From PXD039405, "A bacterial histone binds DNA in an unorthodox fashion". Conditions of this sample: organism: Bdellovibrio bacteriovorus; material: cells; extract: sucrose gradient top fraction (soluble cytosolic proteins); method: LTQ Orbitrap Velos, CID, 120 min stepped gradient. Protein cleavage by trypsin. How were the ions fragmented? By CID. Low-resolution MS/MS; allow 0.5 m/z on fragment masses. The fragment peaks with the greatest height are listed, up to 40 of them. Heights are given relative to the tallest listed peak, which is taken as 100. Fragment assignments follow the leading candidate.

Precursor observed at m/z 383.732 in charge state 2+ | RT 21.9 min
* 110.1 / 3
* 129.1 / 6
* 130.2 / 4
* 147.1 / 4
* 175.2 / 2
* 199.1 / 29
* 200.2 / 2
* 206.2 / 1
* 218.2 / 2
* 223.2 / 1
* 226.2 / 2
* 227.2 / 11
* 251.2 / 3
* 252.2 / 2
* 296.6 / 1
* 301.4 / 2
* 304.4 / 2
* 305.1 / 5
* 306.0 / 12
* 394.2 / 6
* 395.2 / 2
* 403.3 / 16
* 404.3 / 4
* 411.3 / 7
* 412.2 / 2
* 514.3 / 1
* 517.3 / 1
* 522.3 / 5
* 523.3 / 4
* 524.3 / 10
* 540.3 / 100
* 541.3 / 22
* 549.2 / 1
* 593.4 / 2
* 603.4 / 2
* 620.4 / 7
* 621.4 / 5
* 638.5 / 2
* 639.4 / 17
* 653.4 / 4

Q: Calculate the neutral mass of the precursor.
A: 765.449 Da; that is (m/z − 1.00728) times 2.

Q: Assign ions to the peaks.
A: y1 +K 147.1, y2 +A 218.2, y4 +NA 403.3, y5 +H 540.3, y6 +I 653.4, b2 +LI 227.2, b6 620.4, y1-H2O 129.1, y5-H2O 522.3, b6-NH3 603.4, a2 199.1, immonium H 110.1, y4 iso1 404.3, y5 iso1 541.3

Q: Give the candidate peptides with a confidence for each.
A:
- LIHNAAK: very strong

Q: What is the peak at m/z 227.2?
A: Peak m/z 227.2 -> b2: the first 2 residues (LI), charge 1+.

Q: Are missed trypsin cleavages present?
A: No missed sites.

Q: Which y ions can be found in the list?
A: y1, y2, y4, y5 and y6.

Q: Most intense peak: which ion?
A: The annotation at m/z 540.3 is y5, which stands for the last 5 residues (HNAAK), charge 1+.